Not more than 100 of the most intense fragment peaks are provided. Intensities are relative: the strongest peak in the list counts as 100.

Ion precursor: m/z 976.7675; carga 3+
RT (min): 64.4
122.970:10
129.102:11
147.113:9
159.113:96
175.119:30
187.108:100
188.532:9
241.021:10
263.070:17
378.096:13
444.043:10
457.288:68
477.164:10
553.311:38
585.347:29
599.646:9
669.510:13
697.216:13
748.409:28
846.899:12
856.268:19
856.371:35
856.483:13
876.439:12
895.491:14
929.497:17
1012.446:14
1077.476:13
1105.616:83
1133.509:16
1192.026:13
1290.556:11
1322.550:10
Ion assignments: y1 (175.119), y4 (457.288), y5 (585.347), y6 (748.409), y9 (1105.616), y9++ (553.311), y15++ (846.899), y18++ (1012.446), y20++ (1133.509), b2 (187.108), a2 (159.113), internal-DM[Oxidation] (263.070), internal-DM[Oxidation]D (378.096), internal-VDM[Oxidation]D (477.164)
Candidate: SVVDM[Oxidation]DLEDTDDGDDNAPLFYQPGKR (0.90)
Formula: C123H186N32O49S
Calculated monoisotopic mass: 2927.2767 Da
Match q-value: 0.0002
From protein: E3 ubiquitin-protein ligase UBR5 (Ubr5, Q80TP3)
Taxon: Mus musculus
Residues the ladder does not order: S1-V2, V3-D6, L7-E8, D9-D11, D12-A17, P18-F20, P23-K25

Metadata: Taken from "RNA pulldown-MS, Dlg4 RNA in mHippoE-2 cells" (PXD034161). In terms of species, the sample is from Mus musculus. The protease used was trypsin. The instrument used was Q Exactive HF.